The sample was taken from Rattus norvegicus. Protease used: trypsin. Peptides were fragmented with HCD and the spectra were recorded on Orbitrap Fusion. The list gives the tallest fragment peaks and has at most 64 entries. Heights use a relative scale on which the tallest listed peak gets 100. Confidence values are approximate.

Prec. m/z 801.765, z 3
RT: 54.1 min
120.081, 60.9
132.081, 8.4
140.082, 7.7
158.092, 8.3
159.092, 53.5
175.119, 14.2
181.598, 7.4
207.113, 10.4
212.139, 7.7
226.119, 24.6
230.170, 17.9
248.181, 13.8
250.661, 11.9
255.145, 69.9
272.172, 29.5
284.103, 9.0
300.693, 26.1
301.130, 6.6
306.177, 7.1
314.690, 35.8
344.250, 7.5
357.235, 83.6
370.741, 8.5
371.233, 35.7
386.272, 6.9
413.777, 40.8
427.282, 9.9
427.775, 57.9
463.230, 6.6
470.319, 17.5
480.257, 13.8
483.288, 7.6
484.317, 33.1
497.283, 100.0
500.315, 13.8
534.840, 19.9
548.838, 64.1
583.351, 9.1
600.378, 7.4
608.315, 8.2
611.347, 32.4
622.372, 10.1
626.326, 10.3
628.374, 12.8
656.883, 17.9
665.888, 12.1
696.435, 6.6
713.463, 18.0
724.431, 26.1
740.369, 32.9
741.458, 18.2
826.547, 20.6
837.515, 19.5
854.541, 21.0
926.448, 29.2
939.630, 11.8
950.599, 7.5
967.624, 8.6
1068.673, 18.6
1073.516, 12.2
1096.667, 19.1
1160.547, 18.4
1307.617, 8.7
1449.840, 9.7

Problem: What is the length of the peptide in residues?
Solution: The peptide is 17 residues long.

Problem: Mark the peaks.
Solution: imm. F 120.081, y1-NH3 158.092, imm. W 159.092, y1 175.119, int. PQ 226.119, whole tag 230.170, b2++ 250.661, y2-NH3 255.145, y2 272.172, int. WN 301.130, b3-NH3++ 306.177, b3++ 314.690, b4++ 371.233, b1 386.272, b5++ 427.775, y4-NH3 480.257, b2-NH3 483.288, b6++ 484.317, y4 497.283, b2 500.315, b7++ 548.838, a3 600.378, y5-H2O 608.315, b3-NH3 611.347, b8++ 622.372, y5 626.326, b3 628.374, b9-H2O++ 656.883, b9++ 665.888, a4 713.463, b4-NH3 724.431, y6 740.369, b4 741.458, a5 826.547, b5-NH3 837.515, b5 854.541, y7 926.448, a6 939.630, b6-NH3 950.599, b6 967.624, a7 1068.673, y8 1073.516, b7 1096.667, y9 1160.547, y10 1307.617

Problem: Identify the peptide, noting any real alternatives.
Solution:
- (+229.16)-RNQLLLEFSFWNEPQPR: 0.99

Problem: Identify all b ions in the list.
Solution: b1, b2, b3, b4, b5, b6, b7, b8 and b9.

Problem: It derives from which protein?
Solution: Nipsnap homolog 1 (Nipsnap1, A0A8I6ALY8), residues 193 to 209.

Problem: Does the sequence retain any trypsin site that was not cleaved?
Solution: Cleavage was missed after R1, for a total of 1.

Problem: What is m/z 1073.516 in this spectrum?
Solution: At m/z 1073.516 the ion is y8, which denotes the last 8 residues (FWNEPQPR), charge 1+.